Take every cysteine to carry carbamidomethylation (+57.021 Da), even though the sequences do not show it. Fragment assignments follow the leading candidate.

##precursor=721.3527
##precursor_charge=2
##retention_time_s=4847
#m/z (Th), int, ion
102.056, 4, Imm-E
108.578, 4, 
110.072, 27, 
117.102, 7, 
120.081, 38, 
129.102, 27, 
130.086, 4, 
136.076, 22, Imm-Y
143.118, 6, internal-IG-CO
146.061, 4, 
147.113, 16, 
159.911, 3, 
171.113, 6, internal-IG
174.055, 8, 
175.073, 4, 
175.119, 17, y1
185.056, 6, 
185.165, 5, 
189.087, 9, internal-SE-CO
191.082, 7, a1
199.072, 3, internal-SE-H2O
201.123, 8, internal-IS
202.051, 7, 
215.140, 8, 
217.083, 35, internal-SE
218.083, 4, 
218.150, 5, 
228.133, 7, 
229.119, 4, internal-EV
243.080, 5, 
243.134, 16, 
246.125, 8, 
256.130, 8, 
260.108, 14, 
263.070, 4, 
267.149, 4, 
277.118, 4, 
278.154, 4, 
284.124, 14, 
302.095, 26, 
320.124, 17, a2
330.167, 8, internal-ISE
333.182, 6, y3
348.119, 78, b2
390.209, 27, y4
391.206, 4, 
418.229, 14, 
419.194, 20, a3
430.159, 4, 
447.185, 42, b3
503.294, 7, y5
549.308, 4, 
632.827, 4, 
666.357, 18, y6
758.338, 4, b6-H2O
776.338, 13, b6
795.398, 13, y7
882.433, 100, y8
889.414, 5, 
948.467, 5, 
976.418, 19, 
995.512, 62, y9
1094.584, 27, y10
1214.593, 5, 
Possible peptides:
  W[Dioxidation]EVISEYIGTGR, 0.90
PTMs: dioxidation on W1; Formula: C64H96N16O22; Monoisotopic mass: 1440.6885 Da; Precursor mass error: +1.6 ppm; Matched intensity: 61%; Cleavages seen: 9 of 11; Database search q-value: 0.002; Precursor neutral mass: 1440.691 Da; Stretches of unproven order: W1-E2, T10-G11

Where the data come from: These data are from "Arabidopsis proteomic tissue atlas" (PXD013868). Organism of origin: Arabidopsis thaliana. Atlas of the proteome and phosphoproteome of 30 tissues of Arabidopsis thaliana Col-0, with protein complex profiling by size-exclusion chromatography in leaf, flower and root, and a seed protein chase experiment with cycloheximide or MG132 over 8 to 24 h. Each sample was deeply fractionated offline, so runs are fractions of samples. The sample: strain: Columbia-0; genotype: wild type. Digestion enzyme: trypsin. Instrument: Q Exactive HF (fragmentation by HCD).